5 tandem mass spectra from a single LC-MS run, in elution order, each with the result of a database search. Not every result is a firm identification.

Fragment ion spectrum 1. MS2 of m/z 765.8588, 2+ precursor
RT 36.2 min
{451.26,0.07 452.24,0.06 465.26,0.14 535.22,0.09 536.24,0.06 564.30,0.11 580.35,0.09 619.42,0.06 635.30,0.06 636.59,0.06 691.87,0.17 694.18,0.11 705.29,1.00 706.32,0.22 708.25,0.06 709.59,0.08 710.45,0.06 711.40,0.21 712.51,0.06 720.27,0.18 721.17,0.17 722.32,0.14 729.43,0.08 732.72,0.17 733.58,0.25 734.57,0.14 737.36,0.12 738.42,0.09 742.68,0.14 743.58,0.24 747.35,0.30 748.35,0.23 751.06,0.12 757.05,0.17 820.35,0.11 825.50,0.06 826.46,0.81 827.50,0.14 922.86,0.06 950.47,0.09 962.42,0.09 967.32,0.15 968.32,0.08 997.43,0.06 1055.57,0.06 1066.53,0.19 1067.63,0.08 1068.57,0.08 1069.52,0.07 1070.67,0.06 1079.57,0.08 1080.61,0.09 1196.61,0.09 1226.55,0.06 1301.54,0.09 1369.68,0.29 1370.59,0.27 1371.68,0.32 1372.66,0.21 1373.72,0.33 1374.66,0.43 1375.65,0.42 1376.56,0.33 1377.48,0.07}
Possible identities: {"[TMTpro]-C[Carbamidomethyl]VFN[Deamidated]GNAGAC[Carbamidomethyl]R": 0.98}
Theoretical neutral mass: 1529.7040 Da
Neutral mass: 1529.703 Da
Order not shown by the fragments: G5-N6, G8-A9, C10-R11
Matched peaks:
{451.26,0.07 [?] 452.24,0.06 [?] 465.26,0.14 [b1] 535.22,0.09 [?] 536.24,0.06 [?] 564.30,0.11 [b2] 580.35,0.09 [?] 619.42,0.06 [?] 635.30,0.06 [?] 636.59,0.06 [?] 691.87,0.17 [?] 694.18,0.11 [?] 705.29,1.00 [y7] 706.32,0.22 [y7 13C] 708.25,0.06 [?] 709.59,0.08 [?] 710.45,0.06 [?] 711.40,0.21 [b3] 712.51,0.06 [b3 13C] 720.27,0.18 [?] 721.17,0.17 [?] 722.32,0.14 [?] 729.43,0.08 [?] 732.72,0.17 [?] 733.58,0.25 [?] 734.57,0.14 [?] 737.36,0.12 [?] 738.42,0.09 [?] 742.68,0.14 [?] 743.58,0.24 [?] 747.35,0.30 [?] 748.35,0.23 [?] 751.06,0.12 [?] 757.05,0.17 [precursor-H2O^2+] 820.35,0.11 [y8] 825.50,0.06 [?] 826.46,0.81 [b4] 827.50,0.14 [b4 13C] 922.86,0.06 [?] 950.47,0.09 [?] 962.42,0.09 [?] 967.32,0.15 [y9] 968.32,0.08 [y9 13C] 997.43,0.06 [b6] 1055.57,0.06 [?] 1066.53,0.19 [y10] 1067.63,0.08 [y10 13C] 1068.57,0.08 [b7] 1069.52,0.07 [?] 1070.67,0.06 [?] 1079.57,0.08 [?] 1080.61,0.09 [?] 1196.61,0.09 [b9] 1226.55,0.06 [?] 1301.54,0.09 [?] 1369.68,0.29 [?] 1370.59,0.27 [?] 1371.68,0.32 [?] 1372.66,0.21 [?] 1373.72,0.33 [?] 1374.66,0.43 [?] 1375.65,0.42 [?] 1376.56,0.33 [?] 1377.48,0.07 [?]}

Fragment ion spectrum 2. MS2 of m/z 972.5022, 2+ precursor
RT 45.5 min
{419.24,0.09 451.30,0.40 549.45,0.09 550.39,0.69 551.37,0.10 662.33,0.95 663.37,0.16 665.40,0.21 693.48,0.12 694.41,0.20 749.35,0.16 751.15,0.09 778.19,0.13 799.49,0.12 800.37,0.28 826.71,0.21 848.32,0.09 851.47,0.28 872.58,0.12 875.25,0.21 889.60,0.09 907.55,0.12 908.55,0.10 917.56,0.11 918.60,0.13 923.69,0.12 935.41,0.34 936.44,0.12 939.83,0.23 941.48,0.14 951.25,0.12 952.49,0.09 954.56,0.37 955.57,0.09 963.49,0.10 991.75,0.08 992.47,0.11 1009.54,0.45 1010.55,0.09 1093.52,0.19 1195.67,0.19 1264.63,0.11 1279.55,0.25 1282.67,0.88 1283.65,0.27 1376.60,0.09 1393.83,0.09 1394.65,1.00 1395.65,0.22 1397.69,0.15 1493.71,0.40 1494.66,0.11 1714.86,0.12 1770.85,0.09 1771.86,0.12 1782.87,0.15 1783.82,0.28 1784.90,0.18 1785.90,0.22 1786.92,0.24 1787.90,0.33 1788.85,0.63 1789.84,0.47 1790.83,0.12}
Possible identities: {"[TMTpro]-NQN[Deamidated]SWGTGEDVK[TMTpro]": 0.99}
Theoretical neutral mass: 1942.9882 Da
Neutral mass: 1942.990 Da
Order not shown by the fragments: G8-E9
Matched peaks:
{419.24,0.09 [b1] 451.30,0.40 [y1] 549.45,0.09 [?] 550.39,0.69 [y2] 551.37,0.10 [y2 13C] 662.33,0.95 [b3] 663.37,0.16 [b3 13C] 665.40,0.21 [y3] 693.48,0.12 [?] 694.41,0.20 [?] 749.35,0.16 [b4] 751.15,0.09 [?] 778.19,0.13 [?] 799.49,0.12 [?] 800.37,0.28 [?] 826.71,0.21 [?] 848.32,0.09 [?] 851.47,0.28 [y5] 872.58,0.12 [?] 875.25,0.21 [?] 889.60,0.09 [?] 907.55,0.12 [?] 908.55,0.10 [?] 917.56,0.11 [b5-H2O] 918.60,0.13 [?] 923.69,0.12 [?] 935.41,0.34 [b5] 936.44,0.12 [b5 13C] 939.83,0.23 [?] 941.48,0.14 [?] 951.25,0.12 [?] 952.49,0.09 [y6] 954.56,0.37 [?] 955.57,0.09 [?] 963.49,0.10 [precursor-H2O^2+] 991.75,0.08 [?] 992.47,0.11 [b6] 1009.54,0.45 [y7] 1010.55,0.09 [y7 13C] 1093.52,0.19 [b7] 1195.67,0.19 [y8] 1264.63,0.11 [y9-H2O] 1279.55,0.25 [b9] 1282.67,0.88 [y9] 1283.65,0.27 [y9 13C] 1376.60,0.09 [b10-H2O] 1393.83,0.09 [?] 1394.65,1.00 [b10] 1395.65,0.22 [b10 13C] 1397.69,0.15 [y10] 1493.71,0.40 [b11] 1494.66,0.11 [b11 13C] 1714.86,0.12 [?] 1770.85,0.09 [?] 1771.86,0.12 [?] 1782.87,0.15 [?] 1783.82,0.28 [?] 1784.90,0.18 [?] 1785.90,0.22 [?] 1786.92,0.24 [?] 1787.90,0.33 [?] 1788.85,0.63 [?] 1789.84,0.47 [?] 1790.83,0.12 [?]}

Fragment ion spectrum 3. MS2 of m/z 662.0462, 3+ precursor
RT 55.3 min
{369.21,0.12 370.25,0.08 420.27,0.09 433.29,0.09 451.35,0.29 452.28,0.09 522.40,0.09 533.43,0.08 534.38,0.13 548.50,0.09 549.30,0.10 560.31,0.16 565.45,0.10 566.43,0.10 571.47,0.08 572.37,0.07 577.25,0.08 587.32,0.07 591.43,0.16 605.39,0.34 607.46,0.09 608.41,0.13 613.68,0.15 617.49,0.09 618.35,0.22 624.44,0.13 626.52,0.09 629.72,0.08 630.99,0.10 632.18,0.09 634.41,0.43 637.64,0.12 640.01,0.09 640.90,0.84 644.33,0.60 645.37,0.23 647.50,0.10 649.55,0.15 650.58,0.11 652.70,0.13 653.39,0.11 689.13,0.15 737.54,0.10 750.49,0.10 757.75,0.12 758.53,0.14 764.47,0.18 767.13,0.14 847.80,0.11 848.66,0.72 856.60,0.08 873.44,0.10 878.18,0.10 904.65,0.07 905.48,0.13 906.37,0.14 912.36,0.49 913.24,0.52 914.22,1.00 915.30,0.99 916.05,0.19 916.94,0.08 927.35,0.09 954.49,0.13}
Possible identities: not identified
Neutral mass: 1983.117 Da

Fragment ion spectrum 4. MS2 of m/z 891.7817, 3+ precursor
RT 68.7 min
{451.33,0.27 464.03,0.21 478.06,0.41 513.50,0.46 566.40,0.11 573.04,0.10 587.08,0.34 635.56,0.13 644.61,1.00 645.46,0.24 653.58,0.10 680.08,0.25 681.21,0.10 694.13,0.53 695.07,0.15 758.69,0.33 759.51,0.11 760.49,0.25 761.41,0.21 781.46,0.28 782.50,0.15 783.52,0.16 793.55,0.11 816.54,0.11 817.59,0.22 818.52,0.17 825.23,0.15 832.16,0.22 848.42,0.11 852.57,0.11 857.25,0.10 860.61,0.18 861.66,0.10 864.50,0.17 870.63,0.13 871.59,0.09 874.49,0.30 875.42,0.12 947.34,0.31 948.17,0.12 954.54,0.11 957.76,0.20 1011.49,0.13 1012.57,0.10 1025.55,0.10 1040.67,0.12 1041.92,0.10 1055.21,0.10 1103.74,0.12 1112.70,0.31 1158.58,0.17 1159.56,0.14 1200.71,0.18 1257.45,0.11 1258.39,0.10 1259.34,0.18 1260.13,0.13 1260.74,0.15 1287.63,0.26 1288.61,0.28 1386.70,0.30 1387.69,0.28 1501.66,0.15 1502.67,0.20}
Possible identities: {"[TMTpro]-ILNN[Deamidated]GHAFN[Deamidated]VEFDDSQDK[TMTpro]": 0.85}
Theoretical neutral mass: 2672.3215 Da
Neutral mass: 2672.323 Da
Order not shown by the fragments: I1-N4, S15-Q16
Matched peaks:
{451.33,0.27 [y1] 464.03,0.21 [?] 478.06,0.41 [b6^2+] 513.50,0.46 [b7^2+] 566.40,0.11 [y2] 573.04,0.10 [?] 587.08,0.34 [b8^2+] 635.56,0.13 [?] 644.61,1.00 [b9^2+] 645.46,0.24 [?] 653.58,0.10 [?] 680.08,0.25 [?] 681.21,0.10 [?] 694.13,0.53 [b10^2+ or y9^2+] 695.07,0.15 [?] 758.69,0.33 [b11^2+] 759.51,0.11 [?] 760.49,0.25 [b4] 761.41,0.21 [?] 781.46,0.28 [y4] 782.50,0.15 [y4 13C] 783.52,0.16 [?] 793.55,0.11 [?] 816.54,0.11 [?] 817.59,0.22 [b5] 818.52,0.17 [?] 825.23,0.15 [y11^2+] 832.16,0.22 [b12^2+] 848.42,0.11 [?] 852.57,0.11 [?] 857.25,0.10 [?] 860.61,0.18 [y12^2+] 861.66,0.10 [?] 864.50,0.17 [?] 870.63,0.13 [?] 871.59,0.09 [?] 874.49,0.30 [?] 875.42,0.12 [?] 947.34,0.31 [b14^2+] 948.17,0.12 [?] 954.54,0.11 [b6] 957.76,0.20 [y14^2+] 1011.49,0.13 [y6] 1012.57,0.10 [y6 13C] 1025.55,0.10 [b7] 1040.67,0.12 [?] 1041.92,0.10 [?] 1055.21,0.10 [?] 1103.74,0.12 [?] 1112.70,0.31 [?] 1158.58,0.17 [y7] 1159.56,0.14 [y7 13C] 1200.71,0.18 [?] 1257.45,0.11 [?] 1258.39,0.10 [?] 1259.34,0.18 [?] 1260.13,0.13 [?] 1260.74,0.15 [?] 1287.63,0.26 [y8] 1288.61,0.28 [?] 1386.70,0.30 [y9] 1387.69,0.28 [y9 13C] 1501.66,0.15 [y10] 1502.67,0.20 [?]}

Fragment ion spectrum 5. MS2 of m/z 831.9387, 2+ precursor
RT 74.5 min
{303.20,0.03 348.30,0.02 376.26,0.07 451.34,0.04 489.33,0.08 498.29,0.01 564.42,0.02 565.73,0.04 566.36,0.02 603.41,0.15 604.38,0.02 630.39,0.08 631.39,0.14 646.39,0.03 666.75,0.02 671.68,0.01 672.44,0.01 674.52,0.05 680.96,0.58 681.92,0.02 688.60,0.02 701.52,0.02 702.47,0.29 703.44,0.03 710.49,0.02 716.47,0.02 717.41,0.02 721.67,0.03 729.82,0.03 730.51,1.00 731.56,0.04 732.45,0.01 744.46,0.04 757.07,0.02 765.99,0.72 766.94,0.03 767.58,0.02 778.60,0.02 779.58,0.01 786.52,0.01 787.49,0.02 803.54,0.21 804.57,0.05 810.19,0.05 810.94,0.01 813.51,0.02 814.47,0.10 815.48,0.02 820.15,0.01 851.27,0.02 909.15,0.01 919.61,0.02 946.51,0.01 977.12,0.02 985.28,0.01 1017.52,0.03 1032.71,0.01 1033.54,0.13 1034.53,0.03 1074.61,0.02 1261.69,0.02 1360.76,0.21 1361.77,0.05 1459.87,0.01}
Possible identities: {"[TMTpro]-DLIADSNPMVVAN": 0.90}
Theoretical neutral mass: 1661.8619 Da
Neutral mass: 1661.863 Da
Order not shown by the fragments: D1-I3, D5-S6, P8-M9, A12-N13
Matched peaks:
{303.20,0.03 [y3] 348.30,0.02 [?] 376.26,0.07 [?] 451.34,0.04 [?] 489.33,0.08 [?] 498.29,0.01 [?] 564.42,0.02 [?] 565.73,0.04 [?] 566.36,0.02 [?] 603.41,0.15 [?] 604.38,0.02 [?] 630.39,0.08 [y6] 631.39,0.14 [?] 646.39,0.03 [b3] 666.75,0.02 [?] 671.68,0.01 [?] 672.44,0.01 [?] 674.52,0.05 [?] 680.96,0.58 [?] 681.92,0.02 [?] 688.60,0.02 [?] 701.52,0.02 [?] 702.47,0.29 [?] 703.44,0.03 [?] 710.49,0.02 [?] 716.47,0.02 [?] 717.41,0.02 [b4] 721.67,0.03 [?] 729.82,0.03 [?] 730.51,1.00 [?] 731.56,0.04 [?] 732.45,0.01 [?] 744.46,0.04 [y7] 757.07,0.02 [?] 765.99,0.72 [?] 766.94,0.03 [?] 767.58,0.02 [?] 778.60,0.02 [?] 779.58,0.01 [?] 786.52,0.01 [?] 787.49,0.02 [?] 803.54,0.21 [?] 804.57,0.05 [?] 810.19,0.05 [?] 810.94,0.01 [?] 813.51,0.02 [y8-H2O] 814.47,0.10 [b5-H2O or y8-NH3] 815.48,0.02 [?] 820.15,0.01 [?] 851.27,0.02 [?] 909.15,0.01 [?] 919.61,0.02 [?] 946.51,0.01 [?] 977.12,0.02 [?] 985.28,0.01 [?] 1017.52,0.03 [y10] 1032.71,0.01 [?] 1033.54,0.13 [b7] 1034.53,0.03 [b7 13C] 1074.61,0.02 [?] 1261.69,0.02 [b9] 1360.76,0.21 [b10] 1361.77,0.05 [b10 13C] 1459.87,0.01 [b11]}

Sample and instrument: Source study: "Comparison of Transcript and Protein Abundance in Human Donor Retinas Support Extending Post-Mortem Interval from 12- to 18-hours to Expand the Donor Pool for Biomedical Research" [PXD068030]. Taxon: Homo sapiens. Conditions of this sample: material: retina (macular punch inferior to fovea); mixed in multiplex: post-mortem interval 12 h and 18 h, 7 donors; fraction: high pH fraction 21% acetonitrile. Proteolysis was carried out with trypsin. Precursors were fragmented using CID; instrument: Orbitrap Eclipse. Fragment tolerance: 0.5 m/z.